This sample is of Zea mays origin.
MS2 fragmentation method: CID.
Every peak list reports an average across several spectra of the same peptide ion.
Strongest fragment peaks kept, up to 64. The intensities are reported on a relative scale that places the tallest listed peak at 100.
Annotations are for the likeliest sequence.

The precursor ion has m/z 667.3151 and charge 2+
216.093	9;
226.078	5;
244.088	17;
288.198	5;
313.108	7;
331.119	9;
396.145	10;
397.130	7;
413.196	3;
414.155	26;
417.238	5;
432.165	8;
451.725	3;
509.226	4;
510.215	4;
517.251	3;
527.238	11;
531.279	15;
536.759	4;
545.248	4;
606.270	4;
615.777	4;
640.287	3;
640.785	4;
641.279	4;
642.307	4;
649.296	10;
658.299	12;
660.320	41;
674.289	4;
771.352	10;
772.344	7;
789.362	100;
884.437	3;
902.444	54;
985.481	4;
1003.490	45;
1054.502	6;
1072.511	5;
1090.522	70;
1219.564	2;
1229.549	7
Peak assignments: 288.198 y2 +IR, 417.238 y3 +E, 531.279 y4 +N, 660.320 y5 +E, 789.362 y6 +E, 902.444 y7 +I, 451.725 y7^2, 1003.490 y8 +T, 1090.522 y9 +S, 1219.564 y10 +E, 244.088 b2 +NE, 331.119 b3 +S, 432.165 b4 +T, 545.248 b5 +I, 674.289 b6 +E, 642.307 y5-18, 771.352 y6-18, 772.344 y6-17, 884.437 y7-18, 985.481 y8-18, 1072.511 y9-18, 536.759 y9-18^2, 226.078 b2-18, 313.108 b3-18, 414.155 b4-18, 527.238 b5-18, 216.093 a2, 517.251 a5, 658.299 precursor-18^2
Peptide matches:
#1 NESTIEENEIR (0.99)
Mods: none
Bond coverage: 9 of 10
Order not shown by the fragments: I10-R11